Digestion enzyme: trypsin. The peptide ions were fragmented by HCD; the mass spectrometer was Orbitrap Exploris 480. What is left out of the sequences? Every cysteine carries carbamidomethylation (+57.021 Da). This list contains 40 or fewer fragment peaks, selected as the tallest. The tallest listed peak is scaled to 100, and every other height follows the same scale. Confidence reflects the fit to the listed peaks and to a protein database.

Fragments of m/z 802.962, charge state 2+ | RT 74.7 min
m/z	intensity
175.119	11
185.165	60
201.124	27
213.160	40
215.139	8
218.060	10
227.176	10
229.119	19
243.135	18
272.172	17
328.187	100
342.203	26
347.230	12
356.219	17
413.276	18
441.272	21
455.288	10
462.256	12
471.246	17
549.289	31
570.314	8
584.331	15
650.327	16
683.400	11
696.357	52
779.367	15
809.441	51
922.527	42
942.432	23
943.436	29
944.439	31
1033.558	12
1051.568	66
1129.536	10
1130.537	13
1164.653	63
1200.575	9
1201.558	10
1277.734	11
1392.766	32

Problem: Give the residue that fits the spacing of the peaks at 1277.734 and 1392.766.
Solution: The gap amounts to 115.032; the matching residue is aspartate (D) at residue mass 115.027.

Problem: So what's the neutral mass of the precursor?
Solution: Neutral mass = 2 × (m/z − 1.00728) = 1603.909 Da.

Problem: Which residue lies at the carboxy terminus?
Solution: Lysine, K.

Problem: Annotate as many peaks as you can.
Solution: {"y3": 347.230, "y4": 462.256, "y5": 549.289, "y6": 696.357, "y7": 809.441, "y8": 922.527, "y9": 1051.568, "y10": 1164.653, "y11": 1277.734, "y12": 1392.766, "b2": 213.160, "b3": 328.187, "b4": 441.272, "b6": 683.400, "y9-H2O": 1033.558, "a2": 185.165, "a4": 413.276, "int. TV": 201.124, "int. LE-CO": 215.139, "int. IL": 227.176, "int. LD": 229.119, "int. LE": 243.135, "int. LDI": 342.203, "int. ILE": 356.219, "int. LDIL": 455.288, "int. DILE": 471.246}

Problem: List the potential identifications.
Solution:
#1 VLDILEILFSDTVK | 0.99

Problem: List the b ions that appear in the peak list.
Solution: b2, b3, b4 and b6.

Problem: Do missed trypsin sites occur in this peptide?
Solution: Missed cleavages: none.

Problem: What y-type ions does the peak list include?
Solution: y3, y4, y5, y6, y7, y8, y9, y10, y11 and y12.

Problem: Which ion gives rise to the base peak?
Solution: m/z 328.187 is due to b3, that is, the first 3 residues (VLD), charge 1+.